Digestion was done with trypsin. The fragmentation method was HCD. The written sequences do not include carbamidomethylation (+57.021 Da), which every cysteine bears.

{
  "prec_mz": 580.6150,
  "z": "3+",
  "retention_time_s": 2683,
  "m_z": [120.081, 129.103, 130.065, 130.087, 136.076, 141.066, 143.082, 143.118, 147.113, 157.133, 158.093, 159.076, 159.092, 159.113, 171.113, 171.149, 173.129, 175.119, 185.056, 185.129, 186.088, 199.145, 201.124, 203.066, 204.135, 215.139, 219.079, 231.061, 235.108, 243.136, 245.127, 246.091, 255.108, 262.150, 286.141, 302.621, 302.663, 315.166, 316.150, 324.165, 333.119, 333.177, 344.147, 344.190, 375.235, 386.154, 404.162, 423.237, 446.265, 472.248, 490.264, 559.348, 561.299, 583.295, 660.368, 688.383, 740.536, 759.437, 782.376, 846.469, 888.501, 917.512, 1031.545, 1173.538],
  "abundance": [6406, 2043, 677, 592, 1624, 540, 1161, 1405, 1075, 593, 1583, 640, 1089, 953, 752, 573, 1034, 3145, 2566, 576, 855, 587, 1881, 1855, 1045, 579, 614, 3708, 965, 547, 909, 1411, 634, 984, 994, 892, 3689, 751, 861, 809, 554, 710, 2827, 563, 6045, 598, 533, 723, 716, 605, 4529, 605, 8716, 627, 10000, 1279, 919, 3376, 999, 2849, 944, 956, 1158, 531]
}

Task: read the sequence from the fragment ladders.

Precursor: m/z 580.6150; charge: 3+; neutral mass: 1738.823 Da.

y series from the C-terminal end, starting value H2O + H+ (19.018):
y1 175.119: +156.101 = R
y2 262.150: +87.031 = S
y3 375.235: +113.085 = L/I
y4 490.264: +115.029 = D
y5 561.299: +71.035 = A
y6 660.368: +99.069 = V
y7 759.437: +99.069 = V
y8 846.469: +87.032 = S
y9 917.512: +71.043 = A
y10 1031.545: +114.033 = N
Difference between MH+ and the last y ion: 708.29 = a gap, not read here

b series, read from the N-terminus, beginning at a proton (1.007):
b2 231.061: +230.054 = possibly D + D
b3 344.147: +113.086 = L/I

The complement of y 1031.545 lies 365.15 from b 344.147: a gap, not read here

Putting the steps together: {230.054}L{365.15}NASVVADLSR. This is not a full sequence. Leu and Ile weigh the same, so both are written L.

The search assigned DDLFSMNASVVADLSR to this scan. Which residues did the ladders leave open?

230.054 Da is DD, whose residues add up to 230.054.
365.15 Da is FSM, whose residues add up to 365.141.
Calculated mass 1738.820 Da; observed 1738.823 Da.

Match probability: 99%
What each peak is:
660.37: y6
561.30: y5
120.08: imm F
375.24: y3
490.26: y4
231.06: b2
759.44: y7
175.12: y1
846.47: y8
344.15: b3
201.12: internal LS
203.07: a2
158.09: y1-NH3
246.09: internal MN
143.12: internal VA-CO
1031.55: y10
173.13: internal LS-CO
286.14: internal VAD
262.15: y2
235.11: internal FS
917.51: y9
245.13: y2-NH3
316.15: a3
186.09: internal NA
171.11: internal VA
159.08: internal AS
219.08: internal SM
472.25: y4-H2O
199.15: internal VV
171.15: internal VV-CO
141.07: internal AS-H2O
404.16: internal SMNA